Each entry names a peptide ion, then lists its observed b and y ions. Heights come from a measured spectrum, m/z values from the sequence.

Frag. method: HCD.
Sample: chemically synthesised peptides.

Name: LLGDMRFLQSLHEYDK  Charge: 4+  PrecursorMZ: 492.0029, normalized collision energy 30
147.113, 22 y1
227.175, 13 b2
262.140, 4 y2
346.156, 16 y5^2+
402.698, 5 y6^2+
425.203, 9 y3
446.214, 7 y7^2+
522.929, 56 y12^3+
554.246, 12 y4
561.272, 4 y13^3+
580.279, 100 y14^3+
617.973, 49 y15^3+
691.305, 25 y5
783.890, 10 y12^2+
804.389, 6 y6
841.404, 5 y13^2+
869.914, 17 y14^2+
891.421, 18 y7
1161.609, 4 b10

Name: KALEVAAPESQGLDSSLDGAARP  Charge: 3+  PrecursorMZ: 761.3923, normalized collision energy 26
116.071, 44 y1
272.172, 11 y2
343.209, 10 y3
471.267, 29 y5
541.334, 19 b5
586.294, 67 y6
591.312, 34 b12^2+
612.372, 20 b6
647.854, 13 b13^2+
683.409, 100 b7
699.378, 36 y7
751.858, 37 y15^2+
786.410, 29 y8
800.384, 35 y16^2+
873.442, 55 y9
909.504, 19 b9
970.484, 19 b20^2+
988.469, 62 y10
1084.053, 42 b22^2+
1101.553, 15 y11
1158.575, 27 y12
1181.616, 20 b12

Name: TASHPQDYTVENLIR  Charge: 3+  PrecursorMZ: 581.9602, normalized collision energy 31
173.092, 12 b2
175.119, 18 y1
288.203, 12 y2
369.164, 2 b7^2+
372.224, 3 y6^2+
397.183, 13 b4
401.287, 12 y3
422.748, 2 y7^2+
450.696, 6 b8^2+
501.220, 10 b9^2+
515.330, 44 y4
622.294, 6 b6
644.373, 100 y5
674.349, 3 y11^2+
737.321, 30 b7
743.441, 50 y6
844.489, 24 y7
900.385, 17 b8
1001.432, 20 b9
1007.552, 3 y8
1347.690, 6 y11

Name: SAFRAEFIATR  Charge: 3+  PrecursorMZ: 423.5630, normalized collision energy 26
159.076, 10 b2
174.106, 1 y3^2+
175.119, 3 y1
230.648, 3 y4^2+
231.627, 1 b4^2+
267.145, 1 b5^2+
276.167, 6 y2
304.182, 1 y5^2+
306.145, 1 b3
331.666, 3 b6^2+
347.204, 45 y3
404.222, 1 y7^2+
405.201, 2 b7^2+
460.288, 17 y4
462.246, 1 b4
482.272, 4 y8^2+
533.283, 1 b5
555.806, 100 y9^2+
591.325, 20 y10^2+
607.356, 9 y5
662.326, 20 b6
736.399, 1 y6
807.436, 1 y7
809.394, 30 b7
922.478, 2 b8

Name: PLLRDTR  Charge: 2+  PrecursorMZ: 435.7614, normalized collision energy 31
175.119, 29 y1
211.144, 12 b2
276.167, 100 y2
324.228, 2 b3
330.693, 4 y5^2+
387.235, 4 y6^2+
391.194, 6 y3
480.329, 4 b4
547.295, 1 y4
595.356, 77 b5
660.379, 3 y5
696.404, 6 b6
773.463, 1 y6